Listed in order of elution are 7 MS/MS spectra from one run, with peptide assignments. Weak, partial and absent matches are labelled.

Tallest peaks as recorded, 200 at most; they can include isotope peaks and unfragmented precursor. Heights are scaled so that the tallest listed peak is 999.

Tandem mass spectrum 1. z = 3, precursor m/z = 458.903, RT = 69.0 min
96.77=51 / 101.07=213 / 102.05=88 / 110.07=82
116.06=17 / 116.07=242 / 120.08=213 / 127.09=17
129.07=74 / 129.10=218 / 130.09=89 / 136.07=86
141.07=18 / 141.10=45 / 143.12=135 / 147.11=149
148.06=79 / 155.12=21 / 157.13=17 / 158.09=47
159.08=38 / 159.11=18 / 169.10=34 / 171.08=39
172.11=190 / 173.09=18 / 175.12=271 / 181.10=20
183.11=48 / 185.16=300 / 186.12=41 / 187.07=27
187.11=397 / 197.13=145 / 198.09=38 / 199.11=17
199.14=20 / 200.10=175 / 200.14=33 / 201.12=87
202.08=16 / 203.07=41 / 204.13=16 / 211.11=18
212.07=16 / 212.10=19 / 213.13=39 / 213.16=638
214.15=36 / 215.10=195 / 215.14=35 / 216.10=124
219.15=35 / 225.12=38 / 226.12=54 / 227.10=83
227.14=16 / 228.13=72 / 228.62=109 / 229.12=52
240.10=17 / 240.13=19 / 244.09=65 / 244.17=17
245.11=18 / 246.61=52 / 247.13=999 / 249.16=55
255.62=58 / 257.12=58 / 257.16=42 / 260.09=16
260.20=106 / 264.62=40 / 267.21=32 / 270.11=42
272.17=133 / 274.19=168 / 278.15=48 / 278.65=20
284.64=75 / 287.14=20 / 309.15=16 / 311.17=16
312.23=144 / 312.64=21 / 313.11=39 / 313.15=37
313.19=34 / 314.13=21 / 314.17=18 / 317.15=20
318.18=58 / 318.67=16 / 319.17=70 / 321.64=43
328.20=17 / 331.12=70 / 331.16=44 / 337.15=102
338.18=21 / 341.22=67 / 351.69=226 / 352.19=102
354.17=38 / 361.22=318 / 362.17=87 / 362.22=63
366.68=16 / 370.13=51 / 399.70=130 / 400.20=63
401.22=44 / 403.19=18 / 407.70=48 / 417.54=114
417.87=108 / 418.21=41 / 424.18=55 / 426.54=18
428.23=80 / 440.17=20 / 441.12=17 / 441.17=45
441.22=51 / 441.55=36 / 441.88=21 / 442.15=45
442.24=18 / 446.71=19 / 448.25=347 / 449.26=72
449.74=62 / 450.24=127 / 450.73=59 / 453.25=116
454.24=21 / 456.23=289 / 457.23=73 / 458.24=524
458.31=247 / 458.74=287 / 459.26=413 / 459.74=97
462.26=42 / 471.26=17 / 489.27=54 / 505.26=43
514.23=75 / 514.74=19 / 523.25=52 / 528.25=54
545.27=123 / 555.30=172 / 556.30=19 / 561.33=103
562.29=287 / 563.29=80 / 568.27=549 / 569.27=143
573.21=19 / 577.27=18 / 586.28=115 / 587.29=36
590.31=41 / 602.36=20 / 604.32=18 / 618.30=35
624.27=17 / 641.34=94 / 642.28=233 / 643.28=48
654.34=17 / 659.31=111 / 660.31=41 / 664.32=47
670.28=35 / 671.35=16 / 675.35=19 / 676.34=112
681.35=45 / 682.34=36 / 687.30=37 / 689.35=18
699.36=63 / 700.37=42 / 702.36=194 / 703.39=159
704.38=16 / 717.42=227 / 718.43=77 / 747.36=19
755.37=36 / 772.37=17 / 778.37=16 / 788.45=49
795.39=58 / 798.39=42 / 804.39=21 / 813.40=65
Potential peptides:
1. (cam)-EGKVDLNNSSVR [0.50]
2. EGK(cam)VDLNNSSVR [0.15]
3. E(cam)GKVDLNNSSVR [0.05]
The site of the modification is ambiguous.
Peak labels, taking the likeliest candidate:
- 175.12: y1 +R
- 274.19: y2 +V
- 361.22: y3 +S
- 448.25: y4 +S
- 562.29: y5 +N
- 676.34: y6 +N
- 187.07: b1 +(cam)-E
- 244.09: b2 +G
- 471.26: b4 +KV
- 586.28: b5 +D
- 699.36: b6 +L
- 813.40: b7 +N
- 158.09: y1-17
- 257.16: y2-17
- 172.11: y3-18^2+
- 545.27: y5-17
- 659.31: y6-17
- 354.17: b3-18
- 568.27: b5-18
- 284.64: b5-18^2+
- 681.35: b6-18
- 682.34: b6-17
- 795.39: b7-18
- 159.08: a1
- 216.10: a2
- 102.05: immonium E
- 362.22: y3 iso1
- 449.26: y4 iso1
- 563.29: y5 iso1
- 569.27: b5-18 iso1
- 660.31: y6-17 iso1
- 700.37: b6 iso1

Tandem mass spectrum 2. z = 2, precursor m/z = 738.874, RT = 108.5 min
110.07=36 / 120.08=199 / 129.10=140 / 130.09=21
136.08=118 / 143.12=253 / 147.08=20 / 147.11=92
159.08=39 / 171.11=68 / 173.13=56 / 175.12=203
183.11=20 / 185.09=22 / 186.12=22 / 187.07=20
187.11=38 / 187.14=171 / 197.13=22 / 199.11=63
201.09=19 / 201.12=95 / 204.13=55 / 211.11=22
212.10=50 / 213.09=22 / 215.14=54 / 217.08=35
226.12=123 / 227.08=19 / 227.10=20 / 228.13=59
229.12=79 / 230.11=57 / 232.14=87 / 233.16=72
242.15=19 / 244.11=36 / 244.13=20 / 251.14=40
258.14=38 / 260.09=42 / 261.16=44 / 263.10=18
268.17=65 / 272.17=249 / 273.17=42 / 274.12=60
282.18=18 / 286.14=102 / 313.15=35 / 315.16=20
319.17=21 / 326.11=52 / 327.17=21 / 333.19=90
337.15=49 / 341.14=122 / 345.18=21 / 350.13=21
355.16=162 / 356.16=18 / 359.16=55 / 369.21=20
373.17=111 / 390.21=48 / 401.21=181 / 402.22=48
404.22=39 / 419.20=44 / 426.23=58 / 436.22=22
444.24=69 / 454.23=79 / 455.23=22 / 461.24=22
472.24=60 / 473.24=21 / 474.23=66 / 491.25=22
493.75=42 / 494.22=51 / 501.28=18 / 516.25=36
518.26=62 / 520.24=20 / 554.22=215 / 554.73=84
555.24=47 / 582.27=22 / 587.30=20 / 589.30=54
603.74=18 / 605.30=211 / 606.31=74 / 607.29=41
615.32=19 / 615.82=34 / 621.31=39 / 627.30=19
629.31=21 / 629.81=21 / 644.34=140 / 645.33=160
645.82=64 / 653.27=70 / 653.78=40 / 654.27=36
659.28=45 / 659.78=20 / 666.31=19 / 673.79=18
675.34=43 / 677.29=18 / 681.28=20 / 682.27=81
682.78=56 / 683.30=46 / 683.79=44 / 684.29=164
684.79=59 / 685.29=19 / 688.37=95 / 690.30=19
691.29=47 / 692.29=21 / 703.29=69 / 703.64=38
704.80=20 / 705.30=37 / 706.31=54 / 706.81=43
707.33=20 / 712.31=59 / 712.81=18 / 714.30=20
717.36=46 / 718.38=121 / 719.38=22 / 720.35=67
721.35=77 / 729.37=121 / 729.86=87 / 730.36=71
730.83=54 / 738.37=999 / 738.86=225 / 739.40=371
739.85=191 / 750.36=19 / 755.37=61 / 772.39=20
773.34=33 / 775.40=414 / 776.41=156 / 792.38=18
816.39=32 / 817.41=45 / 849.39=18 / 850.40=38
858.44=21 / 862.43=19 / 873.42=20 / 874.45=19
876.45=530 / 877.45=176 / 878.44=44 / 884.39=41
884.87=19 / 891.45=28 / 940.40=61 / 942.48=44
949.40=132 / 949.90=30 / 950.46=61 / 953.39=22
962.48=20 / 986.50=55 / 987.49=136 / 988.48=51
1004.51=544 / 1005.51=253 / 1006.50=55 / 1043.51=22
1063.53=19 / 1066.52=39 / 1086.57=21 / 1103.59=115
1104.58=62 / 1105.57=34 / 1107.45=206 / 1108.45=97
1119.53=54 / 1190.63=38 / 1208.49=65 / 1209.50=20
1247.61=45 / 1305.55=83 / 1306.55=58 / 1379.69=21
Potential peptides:
1. LDGSVQTGLSNATGR isolated at M+1 [0.99]
Peak labels:
- 175.12: y1 +R
- 232.14: y2 +G
- 333.19: y3 +T
- 404.22: y4 +A
- 518.26: y5 +N
- 605.30: y6 +S
- 718.38: y7 +L
- 775.40: y8 +G
- 876.45: y9 +T
- 1004.51: y10 +Q
- 1103.59: y11 +V
- 229.12: b2 +LD
- 286.14: b3 +G
- 373.17: b4 +S
- 472.24: b5 +V
- 858.44: y9-18
- 986.50: y10-18
- 987.49: y10-17
- 493.75: y10-18^2+
- 615.32: y13-18^2+
- 211.11: b2-18
- 355.16: b4-18
- 454.23: b5-18
- 201.12: a2
- 258.14: a3
- 345.18: a4
- 444.24: a5
- 729.37: parent-18^2+
- 738.37: parent^2+
- 212.10: int(ATG-18)
- 226.12: int(GSV-18)
- 230.11: int(ATG)
- 244.13: int(GSV)
- 260.09: int(DGS)
- 315.16: int(SVQ)
- 359.16: int(DGSV)
- 356.16: b4-18 iso1
- 455.23: b5-18 iso1
- 606.31: y6 iso1
- 615.82: y13-18^2+ iso1
- 719.38: y7 iso1
- 729.86: parent-18^2+ iso1
- 776.41: y8 iso1
- 877.45: y9 iso1
- 988.48: y10-17 iso1
- 1005.51: y10 iso1
- 1104.58: y11 iso1

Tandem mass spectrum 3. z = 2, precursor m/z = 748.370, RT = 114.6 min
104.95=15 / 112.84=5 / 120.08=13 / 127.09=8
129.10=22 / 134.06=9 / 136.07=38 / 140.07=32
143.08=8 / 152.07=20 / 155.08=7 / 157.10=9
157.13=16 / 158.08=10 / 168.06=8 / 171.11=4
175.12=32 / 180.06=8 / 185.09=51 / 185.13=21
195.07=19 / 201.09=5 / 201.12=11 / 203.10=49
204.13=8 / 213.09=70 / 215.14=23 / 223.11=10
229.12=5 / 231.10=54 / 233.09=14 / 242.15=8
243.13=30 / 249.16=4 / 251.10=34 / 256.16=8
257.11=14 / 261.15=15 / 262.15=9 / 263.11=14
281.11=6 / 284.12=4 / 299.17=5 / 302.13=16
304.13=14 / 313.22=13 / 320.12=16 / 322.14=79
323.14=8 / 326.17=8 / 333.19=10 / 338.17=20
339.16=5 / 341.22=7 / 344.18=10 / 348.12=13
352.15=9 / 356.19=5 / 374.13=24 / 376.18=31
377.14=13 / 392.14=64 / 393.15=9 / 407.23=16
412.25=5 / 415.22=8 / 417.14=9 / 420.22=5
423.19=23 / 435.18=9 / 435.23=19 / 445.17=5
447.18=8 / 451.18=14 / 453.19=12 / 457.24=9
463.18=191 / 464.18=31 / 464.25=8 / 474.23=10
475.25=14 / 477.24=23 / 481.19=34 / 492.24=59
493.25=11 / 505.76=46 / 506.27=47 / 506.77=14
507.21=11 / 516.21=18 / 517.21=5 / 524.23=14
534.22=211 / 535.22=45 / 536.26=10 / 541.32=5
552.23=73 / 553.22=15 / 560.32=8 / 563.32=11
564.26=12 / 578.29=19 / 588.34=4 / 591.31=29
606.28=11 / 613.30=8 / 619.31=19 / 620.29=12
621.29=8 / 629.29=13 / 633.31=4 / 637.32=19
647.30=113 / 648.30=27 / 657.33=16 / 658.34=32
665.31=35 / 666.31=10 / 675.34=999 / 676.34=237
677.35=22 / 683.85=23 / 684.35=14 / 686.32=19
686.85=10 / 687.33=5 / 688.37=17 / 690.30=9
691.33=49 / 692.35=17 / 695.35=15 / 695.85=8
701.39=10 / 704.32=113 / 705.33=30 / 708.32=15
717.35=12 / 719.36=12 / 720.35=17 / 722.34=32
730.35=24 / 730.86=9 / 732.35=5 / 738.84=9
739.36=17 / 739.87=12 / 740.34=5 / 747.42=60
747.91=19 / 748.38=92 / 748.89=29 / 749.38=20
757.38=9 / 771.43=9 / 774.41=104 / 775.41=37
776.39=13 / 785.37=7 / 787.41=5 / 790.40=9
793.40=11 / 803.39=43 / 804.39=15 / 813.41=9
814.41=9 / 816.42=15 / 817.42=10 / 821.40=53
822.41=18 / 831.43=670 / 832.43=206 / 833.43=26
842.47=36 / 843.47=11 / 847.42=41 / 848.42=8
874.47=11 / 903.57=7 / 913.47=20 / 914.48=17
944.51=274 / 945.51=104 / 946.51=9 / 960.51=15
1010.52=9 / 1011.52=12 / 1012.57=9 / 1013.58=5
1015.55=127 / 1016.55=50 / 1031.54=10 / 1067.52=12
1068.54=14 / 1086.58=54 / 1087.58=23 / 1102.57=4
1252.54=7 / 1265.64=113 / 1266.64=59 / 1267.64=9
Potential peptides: no reliable match

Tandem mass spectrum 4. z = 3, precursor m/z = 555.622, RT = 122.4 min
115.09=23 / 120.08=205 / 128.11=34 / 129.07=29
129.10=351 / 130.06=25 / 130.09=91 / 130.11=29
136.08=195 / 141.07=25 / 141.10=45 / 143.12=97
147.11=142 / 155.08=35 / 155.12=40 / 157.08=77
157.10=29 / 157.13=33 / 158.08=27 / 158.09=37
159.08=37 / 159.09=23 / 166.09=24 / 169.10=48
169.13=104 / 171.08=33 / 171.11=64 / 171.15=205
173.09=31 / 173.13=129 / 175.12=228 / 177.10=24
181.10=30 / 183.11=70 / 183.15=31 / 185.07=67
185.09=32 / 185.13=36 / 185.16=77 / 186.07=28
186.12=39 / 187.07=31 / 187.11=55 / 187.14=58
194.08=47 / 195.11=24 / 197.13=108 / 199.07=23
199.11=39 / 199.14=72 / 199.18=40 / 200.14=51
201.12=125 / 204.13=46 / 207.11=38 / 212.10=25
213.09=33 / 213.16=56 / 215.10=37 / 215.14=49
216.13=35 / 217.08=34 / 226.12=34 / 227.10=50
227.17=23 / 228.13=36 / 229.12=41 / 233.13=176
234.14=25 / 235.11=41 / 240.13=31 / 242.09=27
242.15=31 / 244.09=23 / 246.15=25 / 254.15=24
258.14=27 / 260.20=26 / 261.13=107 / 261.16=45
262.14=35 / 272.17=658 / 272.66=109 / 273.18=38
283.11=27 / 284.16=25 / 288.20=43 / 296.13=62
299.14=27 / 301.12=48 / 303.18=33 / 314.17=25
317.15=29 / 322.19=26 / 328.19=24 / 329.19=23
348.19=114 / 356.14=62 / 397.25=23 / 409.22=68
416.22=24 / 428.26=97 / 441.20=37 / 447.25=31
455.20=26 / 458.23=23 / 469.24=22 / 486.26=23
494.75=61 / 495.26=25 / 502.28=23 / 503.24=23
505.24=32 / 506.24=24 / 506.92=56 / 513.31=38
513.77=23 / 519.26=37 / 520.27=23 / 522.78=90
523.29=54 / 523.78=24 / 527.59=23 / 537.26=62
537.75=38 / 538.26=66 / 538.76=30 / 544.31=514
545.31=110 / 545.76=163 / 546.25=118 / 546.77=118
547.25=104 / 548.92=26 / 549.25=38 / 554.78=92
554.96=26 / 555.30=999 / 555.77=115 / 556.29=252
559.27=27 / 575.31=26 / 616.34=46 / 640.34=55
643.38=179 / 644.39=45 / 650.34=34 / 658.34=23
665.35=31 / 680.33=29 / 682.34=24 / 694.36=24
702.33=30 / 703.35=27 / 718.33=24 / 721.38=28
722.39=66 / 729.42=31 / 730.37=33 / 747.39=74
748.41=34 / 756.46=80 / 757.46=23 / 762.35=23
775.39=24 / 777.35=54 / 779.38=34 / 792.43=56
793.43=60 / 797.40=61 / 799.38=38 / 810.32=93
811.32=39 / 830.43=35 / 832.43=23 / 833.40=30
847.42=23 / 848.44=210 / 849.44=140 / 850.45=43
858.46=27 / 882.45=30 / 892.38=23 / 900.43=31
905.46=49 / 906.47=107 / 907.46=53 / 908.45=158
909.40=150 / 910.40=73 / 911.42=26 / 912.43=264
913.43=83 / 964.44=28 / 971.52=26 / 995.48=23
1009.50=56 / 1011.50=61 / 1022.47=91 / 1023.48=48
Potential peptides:
1. SKNN(deam)SYDVIVPVSGGK [0.55]
2. SKN(deam)NSYDVIVPVSGGK [0.40]
The site of the modification is ambiguous.
Peak labels, taking the likeliest candidate:
- 147.11: y1 +K
- 204.13: y2 +G
- 261.16: y3 +G
- 348.19: y4 +S
- 447.25: y5 +V
- 544.31: y6 +P
- 272.66: y6^2+
- 643.38: y7 +V
- 322.19: y7^2+
- 756.46: y8 +I
- 216.13: b2 +SK
- 810.32: b7
- 909.40: b8 +V
- 455.20: b8^2+
- 1022.47: b9 +I
- 129.10: y1-18
- 130.09: y1-17
- 186.12: y2-18
- 187.11: y2-17
- 166.09: y4-17^2+
- 199.11: b2-17
- 157.08: b3-17^2+
- 892.38: b8-17
- 503.24: b9-17^2+
- 650.34: b12-18^2+
- 284.16: int(PVS)
- 328.19: int(DVI)
- 136.08: immonium Y
- 130.11: y1-18 iso1
- 545.31: y6 iso1
- 644.39: y7 iso1
- 757.46: y8 iso1
- 811.32: b7 iso1
- 910.40: b8 iso1
- 1023.48: b9 iso1

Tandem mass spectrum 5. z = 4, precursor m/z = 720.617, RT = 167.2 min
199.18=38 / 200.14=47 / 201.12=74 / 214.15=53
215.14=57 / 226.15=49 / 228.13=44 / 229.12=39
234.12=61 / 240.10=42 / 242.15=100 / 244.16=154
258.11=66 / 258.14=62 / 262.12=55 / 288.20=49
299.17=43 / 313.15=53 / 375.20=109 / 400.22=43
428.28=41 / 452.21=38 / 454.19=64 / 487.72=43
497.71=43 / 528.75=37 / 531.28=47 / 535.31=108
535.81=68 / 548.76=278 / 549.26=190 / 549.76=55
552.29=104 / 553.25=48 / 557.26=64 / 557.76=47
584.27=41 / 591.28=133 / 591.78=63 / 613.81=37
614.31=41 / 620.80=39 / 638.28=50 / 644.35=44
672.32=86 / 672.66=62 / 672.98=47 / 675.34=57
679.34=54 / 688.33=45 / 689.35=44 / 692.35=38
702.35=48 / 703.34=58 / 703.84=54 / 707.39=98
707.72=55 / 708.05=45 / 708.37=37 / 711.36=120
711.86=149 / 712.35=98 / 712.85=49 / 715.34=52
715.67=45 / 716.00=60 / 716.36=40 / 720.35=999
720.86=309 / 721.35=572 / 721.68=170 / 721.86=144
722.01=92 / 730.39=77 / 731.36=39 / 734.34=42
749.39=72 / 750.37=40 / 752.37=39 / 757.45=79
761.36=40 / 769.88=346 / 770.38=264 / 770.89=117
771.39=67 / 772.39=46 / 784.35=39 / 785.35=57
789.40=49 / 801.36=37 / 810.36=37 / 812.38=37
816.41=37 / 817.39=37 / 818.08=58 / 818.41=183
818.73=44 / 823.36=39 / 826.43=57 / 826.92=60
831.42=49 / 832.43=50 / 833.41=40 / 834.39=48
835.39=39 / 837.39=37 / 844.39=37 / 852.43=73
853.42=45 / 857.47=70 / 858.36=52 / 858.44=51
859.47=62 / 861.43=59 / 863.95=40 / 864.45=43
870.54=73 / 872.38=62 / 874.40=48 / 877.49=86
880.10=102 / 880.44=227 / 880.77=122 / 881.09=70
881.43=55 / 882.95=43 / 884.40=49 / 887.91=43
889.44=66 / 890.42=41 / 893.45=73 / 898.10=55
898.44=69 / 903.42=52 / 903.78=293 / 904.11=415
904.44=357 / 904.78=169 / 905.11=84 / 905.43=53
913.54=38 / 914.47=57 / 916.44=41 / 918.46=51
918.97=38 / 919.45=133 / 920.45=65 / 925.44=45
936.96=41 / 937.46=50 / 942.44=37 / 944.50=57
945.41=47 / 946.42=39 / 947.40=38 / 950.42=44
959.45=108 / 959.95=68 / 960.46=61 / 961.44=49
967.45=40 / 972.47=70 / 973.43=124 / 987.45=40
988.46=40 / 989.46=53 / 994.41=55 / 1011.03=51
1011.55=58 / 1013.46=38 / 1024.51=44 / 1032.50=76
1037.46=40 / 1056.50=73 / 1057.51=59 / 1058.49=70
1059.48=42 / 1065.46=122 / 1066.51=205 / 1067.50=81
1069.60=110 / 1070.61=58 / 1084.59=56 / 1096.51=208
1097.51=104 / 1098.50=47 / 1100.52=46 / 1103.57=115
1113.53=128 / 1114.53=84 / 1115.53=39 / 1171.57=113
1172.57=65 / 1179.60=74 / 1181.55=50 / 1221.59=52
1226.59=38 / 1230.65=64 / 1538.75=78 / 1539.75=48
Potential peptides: not identified

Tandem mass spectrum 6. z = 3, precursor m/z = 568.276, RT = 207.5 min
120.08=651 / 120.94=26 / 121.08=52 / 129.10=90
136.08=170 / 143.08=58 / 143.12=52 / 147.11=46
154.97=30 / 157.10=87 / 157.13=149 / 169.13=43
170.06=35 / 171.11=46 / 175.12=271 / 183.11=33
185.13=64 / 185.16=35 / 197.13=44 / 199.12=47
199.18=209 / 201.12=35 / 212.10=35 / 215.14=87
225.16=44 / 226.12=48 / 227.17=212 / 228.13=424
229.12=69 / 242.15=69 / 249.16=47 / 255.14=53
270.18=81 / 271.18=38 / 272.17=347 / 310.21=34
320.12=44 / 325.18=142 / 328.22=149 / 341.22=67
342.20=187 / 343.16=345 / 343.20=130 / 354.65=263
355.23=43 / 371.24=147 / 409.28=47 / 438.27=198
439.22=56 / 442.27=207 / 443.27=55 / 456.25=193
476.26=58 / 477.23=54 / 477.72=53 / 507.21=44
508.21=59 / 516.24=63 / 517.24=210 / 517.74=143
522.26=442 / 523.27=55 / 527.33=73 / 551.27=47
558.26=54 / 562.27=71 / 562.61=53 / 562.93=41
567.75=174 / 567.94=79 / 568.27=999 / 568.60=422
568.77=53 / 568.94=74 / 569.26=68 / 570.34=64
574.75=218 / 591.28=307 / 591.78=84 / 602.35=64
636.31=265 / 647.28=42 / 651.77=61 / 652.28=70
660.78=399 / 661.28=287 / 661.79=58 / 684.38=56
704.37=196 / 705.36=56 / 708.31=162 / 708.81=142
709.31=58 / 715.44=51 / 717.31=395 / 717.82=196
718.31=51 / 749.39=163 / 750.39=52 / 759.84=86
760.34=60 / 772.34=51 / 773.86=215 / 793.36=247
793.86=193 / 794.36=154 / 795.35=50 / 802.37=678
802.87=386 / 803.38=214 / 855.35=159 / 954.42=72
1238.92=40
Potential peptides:
1. VGLLGDDFVLNPSYR and a potassium ion in place of a proton (+37.956 Da), position not fixed by the fragments [0.90]
Peak labels:
- 175.12: y1 +R
- 522.26: y4 +PSY
- 636.31: y5 +N
- 749.39: y6 +L
- 574.75: y9^2+ +D(k)FV
- 660.78: y11^2+ +GD
- 717.31: y12^2+ +L
- 773.86: y13^2+ +L
- 802.37: y14^2+ +G
- 157.10: b2 +VG
- 270.18: b3 +L
- 708.31: b7
- 855.35: b8 +F
- 954.42: b9 +V
- 651.77: y11-18^2+
- 652.28: y11-17^2+
- 793.36: y14-18^2+
- 129.10: a2
- 562.27: parent-18^3+
- 568.27: parent^3+
- 143.12: int(GL-28)
- 171.11: int(GL)
- 199.18: int(LL-28)
- 212.10: int(NP)
- 227.17: int(LL)
- 228.13: int(LN)
- 325.18: int(LNP)
- 341.22: int(GLLG)
- 120.08: immonium F
- 136.08: immonium Y
- 121.08: immonium F iso1
- 523.27: y4 iso1
- 562.61: parent-18^3+ iso1
- 568.60: parent^3+ iso1
- 568.94: parent^3+ iso2
- 661.28: y11^2+ iso1
- 709.31: b7 iso1
- 717.82: y12^2+ iso1
- 750.39: y6 iso1
- 793.86: y14-18^2+ iso1
- 794.36: y14-18^2+ iso2
- 802.87: y14^2+ iso1
- 803.38: y14^2+ iso2

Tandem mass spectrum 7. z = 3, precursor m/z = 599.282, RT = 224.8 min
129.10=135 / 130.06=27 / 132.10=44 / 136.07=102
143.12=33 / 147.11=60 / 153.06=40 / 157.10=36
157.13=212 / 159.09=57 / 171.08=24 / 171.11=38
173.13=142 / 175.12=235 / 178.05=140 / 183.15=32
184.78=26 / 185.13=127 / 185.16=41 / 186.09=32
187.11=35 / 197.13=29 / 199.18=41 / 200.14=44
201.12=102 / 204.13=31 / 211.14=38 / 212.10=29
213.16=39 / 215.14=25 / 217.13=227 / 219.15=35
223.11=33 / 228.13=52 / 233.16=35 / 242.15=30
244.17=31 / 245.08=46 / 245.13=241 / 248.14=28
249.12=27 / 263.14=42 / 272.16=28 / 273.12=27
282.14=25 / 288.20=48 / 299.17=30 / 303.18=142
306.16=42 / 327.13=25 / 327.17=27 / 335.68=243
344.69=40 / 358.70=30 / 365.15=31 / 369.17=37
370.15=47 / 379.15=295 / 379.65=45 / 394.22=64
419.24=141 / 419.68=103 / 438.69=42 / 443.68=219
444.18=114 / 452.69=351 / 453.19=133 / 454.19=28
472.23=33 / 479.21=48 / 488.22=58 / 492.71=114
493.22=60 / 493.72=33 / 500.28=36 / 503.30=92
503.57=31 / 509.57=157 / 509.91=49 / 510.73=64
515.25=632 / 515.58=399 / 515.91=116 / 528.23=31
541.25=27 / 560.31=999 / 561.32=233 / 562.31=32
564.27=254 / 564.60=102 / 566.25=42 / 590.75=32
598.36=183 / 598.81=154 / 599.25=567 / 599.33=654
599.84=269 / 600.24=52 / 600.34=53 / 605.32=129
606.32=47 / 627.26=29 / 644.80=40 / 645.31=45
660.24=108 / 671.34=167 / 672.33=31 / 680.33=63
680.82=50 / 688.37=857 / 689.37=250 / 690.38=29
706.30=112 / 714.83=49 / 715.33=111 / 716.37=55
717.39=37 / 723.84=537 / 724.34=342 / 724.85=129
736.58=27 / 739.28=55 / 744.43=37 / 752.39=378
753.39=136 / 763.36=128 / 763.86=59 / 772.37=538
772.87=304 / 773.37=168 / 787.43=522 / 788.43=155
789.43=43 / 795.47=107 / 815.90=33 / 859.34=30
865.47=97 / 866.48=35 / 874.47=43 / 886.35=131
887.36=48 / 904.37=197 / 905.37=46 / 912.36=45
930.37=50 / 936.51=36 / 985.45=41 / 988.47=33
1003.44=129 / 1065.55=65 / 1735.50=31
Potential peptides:
1. QAVGDGSDEAIFWIMR isolated at M+1 [0.60]
2. Q(deam)AVGDGSDEAIFWIMR [0.30]
A deamidated peptide is hard to tell from a heavier isotope of the unmodified one.
Peak labels, taking the likeliest candidate:
- 175.12: y1 +R
- 306.16: y2 +M
- 419.24: y3 +I
- 605.32: y4 +W
- 752.39: y5 +F
- 865.47: y6 +I
- 936.51: y7 +A
- 1065.55: y8 +E
- 299.17: b3 +QAV
- 859.34: b9
- 930.37: b10 +A
- 282.14: b3-17
- 912.36: b10-18
- 159.09: immonium W
- 606.32: y4 iso1
- 753.39: y5 iso1
- 866.48: y6 iso1

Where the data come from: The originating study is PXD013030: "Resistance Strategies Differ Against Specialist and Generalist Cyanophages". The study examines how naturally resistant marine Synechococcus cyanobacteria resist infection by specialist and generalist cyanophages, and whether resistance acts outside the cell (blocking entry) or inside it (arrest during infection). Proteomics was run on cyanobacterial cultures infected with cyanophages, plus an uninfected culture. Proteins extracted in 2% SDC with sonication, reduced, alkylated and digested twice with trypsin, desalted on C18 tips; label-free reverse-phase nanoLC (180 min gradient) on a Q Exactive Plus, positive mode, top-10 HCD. Conditions of this sample: organism: Synechococcus; treatment: cyanophage infection. Proteins were subjected to digestion with trypsin. Fragmented by HCD.